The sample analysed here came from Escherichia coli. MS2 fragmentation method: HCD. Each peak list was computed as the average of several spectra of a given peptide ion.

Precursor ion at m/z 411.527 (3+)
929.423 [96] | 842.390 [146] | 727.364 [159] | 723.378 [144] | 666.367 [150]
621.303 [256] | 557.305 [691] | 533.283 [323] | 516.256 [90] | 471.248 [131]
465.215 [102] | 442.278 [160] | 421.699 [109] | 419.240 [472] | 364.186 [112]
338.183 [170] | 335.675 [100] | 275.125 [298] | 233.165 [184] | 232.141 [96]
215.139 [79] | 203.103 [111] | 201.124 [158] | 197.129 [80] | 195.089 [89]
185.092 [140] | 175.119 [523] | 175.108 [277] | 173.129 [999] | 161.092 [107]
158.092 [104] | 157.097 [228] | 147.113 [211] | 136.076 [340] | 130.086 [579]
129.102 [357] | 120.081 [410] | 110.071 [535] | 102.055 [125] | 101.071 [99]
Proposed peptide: TTTSN(+0.98)GHNPFR
Confidence: 99%
Elemental formula: C51H77N17O19 | Matched intensity: 40% | Bond coverage: 8 of 10 | Residues the ladder does not order: P9-F10
Marked peaks:
110.071 → imm. H
120.081 → imm. F
158.092 → y1-NH3
175.108 → a2
175.119 → y1
185.092 → b2-H2O
203.103 → b2
335.675 → y5++
364.186 → y6++
419.240 → y3
421.699 → y7++
465.215 → y8++
516.256 → y4-NH3
533.283 → y4
727.364 → y6
842.390 → y7
929.423 → y8